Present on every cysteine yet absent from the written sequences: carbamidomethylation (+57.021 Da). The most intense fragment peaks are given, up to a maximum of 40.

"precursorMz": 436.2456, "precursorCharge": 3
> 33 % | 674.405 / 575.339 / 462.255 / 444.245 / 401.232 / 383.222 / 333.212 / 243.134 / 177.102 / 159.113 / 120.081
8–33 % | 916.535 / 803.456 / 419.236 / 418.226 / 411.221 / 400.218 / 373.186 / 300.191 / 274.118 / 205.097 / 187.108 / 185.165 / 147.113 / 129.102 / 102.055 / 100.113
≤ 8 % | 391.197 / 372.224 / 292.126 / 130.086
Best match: GFSVLEVIESVK 99%
Modifications: none
Calculated monoisotopic mass: 1305.7180 Da
Mass error: -2.3 ppm
Identified fragments: {"imm. E": 102.055, "imm. F": 120.081, "y(1)-H2O+": 129.102, "y(1)-NH3+": 130.086, "y(1)+": 147.113, "internal SV-CO": 159.113, "a(2)+": 177.102, "internal SV": 187.108, "b(2)+": 205.097, "internal LE": 243.134, "b(3)-H2O+": 274.118, "b(3)+": 292.126, "internal SVL": 300.191, "y(3)+": 333.212, "b(4)-H2O+": 373.186, "b(4)+": 391.197, "y(4)-H2O+": 444.245, "y(4)+": 462.255, "y(5)+": 575.339, "y(6)+": 674.405, "y(7)+": 803.456, "y(8)+": 916.535}

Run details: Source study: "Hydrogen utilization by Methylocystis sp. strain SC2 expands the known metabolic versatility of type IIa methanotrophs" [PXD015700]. Derived from Methylocystis hydrogenophila. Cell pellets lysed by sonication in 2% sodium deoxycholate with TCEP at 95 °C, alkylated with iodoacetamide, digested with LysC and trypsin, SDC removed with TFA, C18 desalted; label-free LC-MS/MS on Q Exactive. Conditions of this sample: strain: SC2; material: cells. Enzyme: trypsin. Acquired on Q Exactive.